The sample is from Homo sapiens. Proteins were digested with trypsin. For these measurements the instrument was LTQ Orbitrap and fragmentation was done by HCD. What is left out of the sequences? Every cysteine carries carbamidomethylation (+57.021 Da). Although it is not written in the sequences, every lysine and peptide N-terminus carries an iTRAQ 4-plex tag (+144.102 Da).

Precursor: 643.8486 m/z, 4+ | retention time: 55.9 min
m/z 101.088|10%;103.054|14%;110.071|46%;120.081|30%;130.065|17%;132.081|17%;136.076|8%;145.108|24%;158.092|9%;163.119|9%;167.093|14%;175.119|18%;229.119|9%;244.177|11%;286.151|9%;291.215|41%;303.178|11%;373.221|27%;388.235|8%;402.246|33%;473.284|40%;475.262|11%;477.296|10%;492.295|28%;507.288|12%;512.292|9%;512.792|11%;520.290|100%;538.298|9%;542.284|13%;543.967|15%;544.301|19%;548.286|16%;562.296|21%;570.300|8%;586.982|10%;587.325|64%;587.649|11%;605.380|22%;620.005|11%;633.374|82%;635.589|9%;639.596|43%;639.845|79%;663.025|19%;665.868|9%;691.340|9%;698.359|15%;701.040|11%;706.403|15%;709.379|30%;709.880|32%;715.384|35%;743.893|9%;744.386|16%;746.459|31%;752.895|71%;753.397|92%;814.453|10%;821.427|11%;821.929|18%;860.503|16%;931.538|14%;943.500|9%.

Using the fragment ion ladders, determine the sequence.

Neutral mass 2571.365 Da (precursor m/z 643.8486, 4+).

Stepping through the y ions from the C-terminus, beginning from water plus a proton (19.018):
y1 175.119: +156.101 = R
y2 303.178: +128.059 = Q
y3 402.246: +99.068 = V
y4 473.284: +71.038 = A
y5 587.325: +114.041 = N
y6 715.384: +128.059 = Q
y7 814.453: +99.069 = V
y8 943.500: +129.047 = E
Subtracting the last y ion from MH+: 1628.87 = unidentified residues

b ions: N-terminus first, starting mass one proton (1.007):
b1 244.177: +243.170 = V with the terminal +144.10
b2 373.221: +129.044 = E
b3 520.290: +147.069 = F
b4 633.374: +113.084 = L/I
b5 746.459: +113.085 = L/I
b6 860.503: +114.044 = N
b7 931.538: +71.035 = A

b 931.538 plus y 943.500 differs from the neutral mass plus two protons by 698.34 = unidentified residues

These steps get as far as VEFLLNA{698.34}EVQNAVQR, leaving the gaps open. Any L could be I.

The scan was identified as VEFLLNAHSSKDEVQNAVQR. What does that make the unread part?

698.34: HSSK[iTRAQ4plex]D, 698.347 by calculation
Its calculated mass is 2571.365 Da, and the precursor gives 2571.365.

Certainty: near certain, 99%
Ion assignments:
175.12,y_1
303.18,y_2
402.25,y_3
473.28,y_4
587.33,y_5
715.38,y_6
814.45,y_7
943.50,y_8
665.87,y_10++
709.38,y_11++
752.90,y_12++
821.43,y_13++
244.18,b_1
373.22,b_2
520.29,b_3
633.37,b_4
746.46,b_5
860.50,b_6
931.54,b_7
543.97,b_12+++
586.98,b_13+++
620.01,b_14+++
158.09,y_1-NH3
286.15,y_2-NH3
570.30,y_5-NH3
698.36,y_6-NH3
743.89,y_12-H2O++
744.39,y_12-NH3++
492.30,a_3
605.38,a_4
639.60,p-NH3++++
229.12,int. EV
475.26,int. SKD
562.30,int. SSKD
110.07,imm H
120.08,imm F
145.11,tag ion
544.30,b_12+++ isotope
639.85,p-NH3++++ isotope
709.88,y_11++ isotope
753.40,y_12++ isotope
821.93,y_13++ isotope